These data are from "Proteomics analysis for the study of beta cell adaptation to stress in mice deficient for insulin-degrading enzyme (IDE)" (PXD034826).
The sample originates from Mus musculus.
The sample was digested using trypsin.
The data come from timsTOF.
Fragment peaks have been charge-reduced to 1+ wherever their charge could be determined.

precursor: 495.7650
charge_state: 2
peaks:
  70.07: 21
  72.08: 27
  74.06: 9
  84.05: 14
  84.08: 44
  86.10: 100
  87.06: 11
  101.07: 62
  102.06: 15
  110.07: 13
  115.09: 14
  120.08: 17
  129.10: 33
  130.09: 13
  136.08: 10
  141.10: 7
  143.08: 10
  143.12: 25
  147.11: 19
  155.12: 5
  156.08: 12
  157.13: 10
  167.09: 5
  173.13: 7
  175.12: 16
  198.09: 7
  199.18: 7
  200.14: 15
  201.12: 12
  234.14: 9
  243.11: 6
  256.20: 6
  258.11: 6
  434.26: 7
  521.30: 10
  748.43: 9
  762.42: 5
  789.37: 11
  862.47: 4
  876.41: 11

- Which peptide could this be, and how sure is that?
  [+57.0215]-ANNLSSLSK (90%)

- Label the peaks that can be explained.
  - Imm-K-NH3, 84.08
- Imm-L/I, 86.10
- Imm-N, 87.06
- a1, 101.07
- y1-H2O, 129.10
- y1-NH3, 130.09
- y1, 147.11
- y2, 234.14
- b2, 243.11
- y4, 434.26
- y5, 521.30
- y7, 748.43
- y8, 862.47

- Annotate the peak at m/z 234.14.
  m/z 234.14 corresponds to y2, i.e. the last 2 residues (SK), charge 1+.

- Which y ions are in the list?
  y1, y2, y4, y5, y7 and y8.

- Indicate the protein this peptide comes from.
  Vesicle-trafficking protein SEC22b (Sec22b, O08547), residues 170 to 178.